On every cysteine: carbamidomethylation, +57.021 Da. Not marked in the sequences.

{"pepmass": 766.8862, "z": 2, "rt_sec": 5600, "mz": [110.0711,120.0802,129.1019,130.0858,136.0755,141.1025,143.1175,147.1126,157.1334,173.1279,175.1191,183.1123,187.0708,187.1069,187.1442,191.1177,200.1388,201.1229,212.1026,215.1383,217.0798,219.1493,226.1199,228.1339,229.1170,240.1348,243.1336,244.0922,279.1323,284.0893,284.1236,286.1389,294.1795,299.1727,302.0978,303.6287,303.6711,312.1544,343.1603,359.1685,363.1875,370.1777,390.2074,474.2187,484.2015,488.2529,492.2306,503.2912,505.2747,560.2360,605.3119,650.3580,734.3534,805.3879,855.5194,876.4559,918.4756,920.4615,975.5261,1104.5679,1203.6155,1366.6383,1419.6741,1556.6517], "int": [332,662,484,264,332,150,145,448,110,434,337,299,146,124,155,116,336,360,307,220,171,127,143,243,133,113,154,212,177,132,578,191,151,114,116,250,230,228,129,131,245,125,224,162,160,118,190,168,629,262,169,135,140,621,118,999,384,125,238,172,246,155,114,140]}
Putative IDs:
* LSEGDLLAEIETDK [99%]
Molecular formula: C65H109N15O27
Calculated mass: 1531.7617 Da
Intensity explained: 35%
Cleavages seen: 10 of 13
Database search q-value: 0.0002
Source protein: Dihydrolipoyllysine-residue acetyltransferase component of pyruvate dehydrogenase complex, mitochondrial (DLAT, P10515)
Stretches of unproven order: G4-L6, T12-D13
Identified fragments:
m/z 147.1126: y1 +K
m/z 363.1875: y3 +TD
m/z 492.2306: y4 +E
m/z 605.3119: y5 +I
m/z 734.3534: y6 +E
m/z 805.3879: y7 +A
m/z 918.4756: y8 +L
m/z 1203.6155: y11 +GDL
m/z 1419.6741: y13 +SE
m/z 201.1229: b2 +LS
m/z 129.1019: y1-H2O
m/z 130.0858: y1-NH3
m/z 474.2187: y4-H2O
m/z 183.1123: b2-H2O
m/z 312.1544: b3-H2O
m/z 484.2015: b5-H2O
m/z 173.1279: a2
m/z 284.0893: int(EGD-H2O)
m/z 286.1389: int(GDL)
m/z 302.0978: int(EGD)

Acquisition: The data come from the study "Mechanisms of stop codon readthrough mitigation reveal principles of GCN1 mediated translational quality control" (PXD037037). The study's record names Caenorhabditis elegans and Homo sapiens. Digestion was done with trypsin. Mass spectrometer Q Exactive HF, fragmentation HCD.